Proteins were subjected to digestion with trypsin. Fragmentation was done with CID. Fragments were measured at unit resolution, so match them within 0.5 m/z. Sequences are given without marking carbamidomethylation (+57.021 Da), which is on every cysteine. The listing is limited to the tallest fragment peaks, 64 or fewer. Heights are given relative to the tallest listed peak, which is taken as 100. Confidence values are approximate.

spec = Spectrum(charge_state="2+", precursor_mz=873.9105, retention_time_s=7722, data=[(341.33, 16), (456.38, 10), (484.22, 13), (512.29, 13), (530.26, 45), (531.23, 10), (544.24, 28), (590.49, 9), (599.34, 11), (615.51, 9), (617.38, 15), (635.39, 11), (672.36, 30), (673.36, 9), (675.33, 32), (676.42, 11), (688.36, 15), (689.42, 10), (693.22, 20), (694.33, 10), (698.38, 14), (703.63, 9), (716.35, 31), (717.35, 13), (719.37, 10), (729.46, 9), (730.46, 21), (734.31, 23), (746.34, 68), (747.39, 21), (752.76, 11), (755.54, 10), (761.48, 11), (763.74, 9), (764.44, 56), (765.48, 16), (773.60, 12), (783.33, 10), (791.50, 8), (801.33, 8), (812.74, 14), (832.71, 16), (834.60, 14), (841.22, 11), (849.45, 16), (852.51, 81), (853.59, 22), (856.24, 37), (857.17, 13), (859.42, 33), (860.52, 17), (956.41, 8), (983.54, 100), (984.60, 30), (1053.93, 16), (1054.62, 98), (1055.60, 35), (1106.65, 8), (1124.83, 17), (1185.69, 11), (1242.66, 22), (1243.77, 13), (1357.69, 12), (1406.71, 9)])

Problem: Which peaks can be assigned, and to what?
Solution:
y2 +WK[Label:13C(6)15N(2)]	341.33
y3 +D	456.38
y5 +SE	672.36
y8 +IPT	983.54
y9 +A	1054.62
y10 +M	1185.69
y11 +G	1242.66
y12 +D	1357.69
b6	693.22
b7 +A	764.44
b13	1406.71
b5-18	544.24
b6-18	675.33
b7-18	746.34
b8-18	859.42
b9-18	956.41
a8	849.45
y5+i	673.36
b6-18+i	676.42
b6+i	694.33
b7-18+i	747.39
b7+i	765.48
b8-18+i	860.52
y8+i	984.60
y9+i	1055.60
y11+i	1243.77

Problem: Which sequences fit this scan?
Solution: ELFDGMAIPTSEDWK[Label:13C(6)15N(2)], probability 99%

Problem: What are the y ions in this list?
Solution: y2, y3, y5, y8, y9, y10, y11 and y12.

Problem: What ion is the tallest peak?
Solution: At m/z 983.54 the ion is y8, which denotes the last 8 residues (IPTSEDWK), charge 1+.